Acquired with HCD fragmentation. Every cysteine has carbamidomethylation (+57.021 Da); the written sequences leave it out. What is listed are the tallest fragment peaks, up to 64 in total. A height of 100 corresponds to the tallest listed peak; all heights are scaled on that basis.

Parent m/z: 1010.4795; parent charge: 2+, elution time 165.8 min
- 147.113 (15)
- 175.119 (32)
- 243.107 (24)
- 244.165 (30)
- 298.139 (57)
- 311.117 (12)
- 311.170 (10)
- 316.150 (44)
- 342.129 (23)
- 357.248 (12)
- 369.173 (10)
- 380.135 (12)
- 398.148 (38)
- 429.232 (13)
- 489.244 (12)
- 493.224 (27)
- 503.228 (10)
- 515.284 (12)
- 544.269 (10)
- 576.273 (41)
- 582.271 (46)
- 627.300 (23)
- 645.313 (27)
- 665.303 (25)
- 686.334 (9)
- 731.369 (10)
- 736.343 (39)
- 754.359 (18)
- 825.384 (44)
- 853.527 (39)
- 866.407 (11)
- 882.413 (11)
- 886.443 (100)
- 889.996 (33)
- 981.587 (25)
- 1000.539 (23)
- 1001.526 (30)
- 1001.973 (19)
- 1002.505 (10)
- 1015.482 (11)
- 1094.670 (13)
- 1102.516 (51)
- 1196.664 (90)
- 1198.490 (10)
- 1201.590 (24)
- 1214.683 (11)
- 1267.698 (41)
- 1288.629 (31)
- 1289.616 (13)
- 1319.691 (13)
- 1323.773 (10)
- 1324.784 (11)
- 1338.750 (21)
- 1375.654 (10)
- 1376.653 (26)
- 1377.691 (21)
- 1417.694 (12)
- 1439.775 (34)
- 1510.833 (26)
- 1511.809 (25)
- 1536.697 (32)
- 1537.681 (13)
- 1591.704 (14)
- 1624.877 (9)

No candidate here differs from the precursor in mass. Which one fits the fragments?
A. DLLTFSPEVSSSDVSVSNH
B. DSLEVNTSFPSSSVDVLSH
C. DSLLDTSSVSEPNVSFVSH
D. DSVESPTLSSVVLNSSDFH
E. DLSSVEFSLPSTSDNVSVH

C fits best.

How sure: 0.99
Peak identities: 243.107 = y2 | 298.139 = b3-H2O | 311.170 = PNV internal | 316.150 = b3 | 429.232 = b4 | 489.244 = y4 | 544.269 = b5 | 576.273 = y5 | 627.300 = b6-H2O | 645.313 = b6 | 886.443 = y8 | 1001.973 = precursor-NH3²⁺ | 1015.482 = y9 | 1102.516 = y10 | 1201.590 = y11 | 1288.629 = y12 | 1375.654 = y13 | 1591.704 = y15